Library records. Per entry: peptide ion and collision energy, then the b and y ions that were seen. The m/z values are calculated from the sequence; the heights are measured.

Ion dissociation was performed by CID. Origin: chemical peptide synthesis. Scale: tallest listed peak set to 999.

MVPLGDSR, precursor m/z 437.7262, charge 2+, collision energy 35
175.119, 9 y1 | 231.116, 163 b2 | 262.151, 46 y2 | 274.145, 2 y5^2 | 322.672, 999 y6^2 | 328.169, 4 b3 | 372.206, 7 y7^2 | 377.178, 3 y3
441.253, 1 b4 | 498.274, 5 b5 | 547.283, 10 y5 | 613.301, 14 b6 | 644.336, 477 y6 | 700.333, 2 b7 | 743.405, 4 y7

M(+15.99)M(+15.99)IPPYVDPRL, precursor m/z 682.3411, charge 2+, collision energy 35
288.203, 3 y2 | 295.078, 223 b2 | 385.256, 864 y3 | 408.162, 382 b3 | 478.764, 80 y8^2 | 500.283, 66 y4 | 505.215, 12 b4 | 535.306, 10 y9^2
599.351, 61 y5 | 602.268, 18 b5 | 616.794, 57 b10^2 | 762.414, 5 y6 | 765.331, 42 b6 | 859.467, 37 y7 | 864.399, 121 b7 | 956.520, 999 y8
979.426, 500 b8 | 1069.604, 73 y9 | 1076.479, 3 b9 | 1216.639, 3 y10 | 1232.580, 1 b10

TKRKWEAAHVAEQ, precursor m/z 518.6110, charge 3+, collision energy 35
147.076, 15 y1 | 230.150, 3 b2 | 276.119, 36 y2 | 292.145, 1 y5^2 | 327.664, 1 y6^2 | 347.156, 23 y3 | 350.716, 16 b5^2 | 363.182, 1 y7^2
386.251, 6 b3 | 415.238, 50 b6^2 | 446.225, 23 y4 | 450.756, 24 b7^2 | 486.275, 18 b8^2 | 514.346, 7 b4 | 554.804, 183 b9^2 | 583.283, 7 y5
604.338, 269 b10^2 | 639.857, 522 b11^2 | 654.321, 12 y6 | 662.841, 16 y11^2 | 700.425, 4 b5 | 704.378, 999 b12^2 | 725.358, 21 y7 | 829.468, 5 b6
854.400, 6 y8 | 900.505, 5 b7 | 971.542, 9 b8 | 1040.480, 2 y9 | 1108.601, 1 b9 | 1207.669, 1 b10